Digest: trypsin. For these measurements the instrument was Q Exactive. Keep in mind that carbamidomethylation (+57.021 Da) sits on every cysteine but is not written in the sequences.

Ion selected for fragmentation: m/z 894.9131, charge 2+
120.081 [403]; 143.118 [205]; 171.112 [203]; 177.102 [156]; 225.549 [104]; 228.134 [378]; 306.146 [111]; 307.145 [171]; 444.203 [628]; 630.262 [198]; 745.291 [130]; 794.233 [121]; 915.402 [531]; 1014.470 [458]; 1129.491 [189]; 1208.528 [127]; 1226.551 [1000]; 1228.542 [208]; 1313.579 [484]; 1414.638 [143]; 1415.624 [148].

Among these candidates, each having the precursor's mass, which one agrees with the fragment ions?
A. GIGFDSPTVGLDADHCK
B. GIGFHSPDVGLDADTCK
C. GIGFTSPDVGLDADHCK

The answer is C.

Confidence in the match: confident
Assigned peaks: 120.081 (imm F), 143.118 (a2), 171.112 (b2), 228.134 (b3), 306.146 (int. GFT), 307.145 (y2), 444.203 (y3), 630.262 (y5), 745.291 (y6), 915.402 (y8), 1014.470 (y9), 1129.491 (y10), 1208.528 (y11-H2O), 1226.551 (y11), 1313.579 (y12), 1414.638 (y13)